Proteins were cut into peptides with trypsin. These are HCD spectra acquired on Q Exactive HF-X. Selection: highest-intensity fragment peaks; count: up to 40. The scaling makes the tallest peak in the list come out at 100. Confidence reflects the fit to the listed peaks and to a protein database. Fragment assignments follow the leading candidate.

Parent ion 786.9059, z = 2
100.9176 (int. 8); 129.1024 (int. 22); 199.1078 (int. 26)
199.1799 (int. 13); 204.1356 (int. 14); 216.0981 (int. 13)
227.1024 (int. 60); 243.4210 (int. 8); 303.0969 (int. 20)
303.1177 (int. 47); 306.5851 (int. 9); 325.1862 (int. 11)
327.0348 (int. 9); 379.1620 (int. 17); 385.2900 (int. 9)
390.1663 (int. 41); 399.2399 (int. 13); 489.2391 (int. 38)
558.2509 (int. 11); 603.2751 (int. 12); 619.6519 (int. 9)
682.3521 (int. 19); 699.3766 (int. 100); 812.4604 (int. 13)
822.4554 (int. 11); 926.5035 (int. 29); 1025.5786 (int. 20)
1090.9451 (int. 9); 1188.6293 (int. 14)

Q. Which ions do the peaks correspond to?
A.
204.14: y2
489.24: y5
699.38: y7
812.46: y8
926.50: y9
1025.58: y10
1188.63: y11
129.10: y1-H2O
682.35: y7-NH3
325.19: internal NLP
390.17: internal PEY
603.28: internal PEYVN

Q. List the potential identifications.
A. ASPEYVNLPINGNGK, probability 0.99

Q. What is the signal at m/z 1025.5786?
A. The ion at m/z 1025.5786 is y10, corresponding to the last 10 residues (VNLPINGNGK), charge 1+.

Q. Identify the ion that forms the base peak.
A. m/z: 699.3766 | Ion: y7 | Description: the last 7 residues (PINGNGK), charge 1+